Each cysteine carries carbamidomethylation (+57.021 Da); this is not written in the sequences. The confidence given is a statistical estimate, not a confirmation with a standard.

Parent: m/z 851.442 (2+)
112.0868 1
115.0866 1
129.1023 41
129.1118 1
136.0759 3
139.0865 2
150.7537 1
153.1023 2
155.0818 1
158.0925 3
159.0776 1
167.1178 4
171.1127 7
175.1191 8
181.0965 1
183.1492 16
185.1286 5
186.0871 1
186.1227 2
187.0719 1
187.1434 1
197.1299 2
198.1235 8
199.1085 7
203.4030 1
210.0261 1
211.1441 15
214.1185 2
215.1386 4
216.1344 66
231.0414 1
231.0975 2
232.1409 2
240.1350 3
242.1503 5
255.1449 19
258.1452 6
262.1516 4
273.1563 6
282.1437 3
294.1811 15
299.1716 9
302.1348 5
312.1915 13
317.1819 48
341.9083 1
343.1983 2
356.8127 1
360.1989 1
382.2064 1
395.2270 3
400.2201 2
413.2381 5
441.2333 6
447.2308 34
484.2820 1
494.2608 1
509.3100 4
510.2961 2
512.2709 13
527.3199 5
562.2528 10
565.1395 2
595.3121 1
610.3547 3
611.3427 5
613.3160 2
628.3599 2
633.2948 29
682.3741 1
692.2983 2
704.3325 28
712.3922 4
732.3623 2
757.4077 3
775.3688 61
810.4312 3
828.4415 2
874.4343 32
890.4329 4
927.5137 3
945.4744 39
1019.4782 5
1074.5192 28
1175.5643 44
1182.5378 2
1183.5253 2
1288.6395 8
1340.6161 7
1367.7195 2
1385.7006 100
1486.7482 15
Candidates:
1. SKTPLTEAVAAADSQGR	99%
Share of listed intensity explained: 82%
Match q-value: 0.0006
Residues whose order the peaks leave open: S1-K2
Annotation:
175.1191: y(1)
232.1409: y(2)
360.1989: y(3)
447.2308: y(4)
562.2528: y(5)
633.2948: y(6)
704.3325: y(7)
775.3688: y(8)
874.4343: y(9)
945.4744: y(10)
1074.5192: y(11)
1175.5643: y(12)
1288.6395: y(13)
1385.7006: y(14)
1486.7482: y(15)
216.1344: b(2)
317.1819: b(3)
527.3199: b(5)
628.3599: b(6)
757.4077: b(7)
828.4415: b(8)
927.5137: b(9)
158.0925: y(1)-NH3
198.1235: b(2)-H2O
199.1085: b(2)-NH3
299.1716: b(3)-H2O
509.3100: b(5)-H2O
510.2961: b(5)-NH3
610.3547: b(6)-H2O
611.3427: b(6)-NH3
810.4312: b(8)-H2O
159.0776: internal-AD-CO
171.1127: internal-AV
183.1492: internal-PL-CO
186.0871: internal-QG
187.0719: internal-AD
187.1434: internal-LT-CO
197.1299: internal-LT-H2O
211.1441: internal-PL
214.1185: internal-AAA
215.1386: internal-LT
231.0975: internal-TE
242.1503: internal-AVA
294.1811: internal-TPL-H2O
302.1348: internal-TEA
312.1915: internal-TPL
413.2381: internal-TPLT
441.2333: internal-PLTE
512.2709: internal-PLTEA
112.0868: R-NH3 immonium
129.1118: R immonium

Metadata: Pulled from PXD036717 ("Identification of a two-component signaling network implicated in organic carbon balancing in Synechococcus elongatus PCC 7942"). The biological source of the sample is Synechococcus elongatus PCC 7942 = FACHB-805. The sample: strain: PCC 7942; material: cells; genotype: sucrose export strain (CscB-SPS); extract: streptavidin-enriched biotinylated proteins; comparison: RpaA-APEX2 bait versus parent strain without fusion. Protease: trypsin. For these measurements the instrument was Q Exactive. Note that fragments of known charge are reported as if singly charged.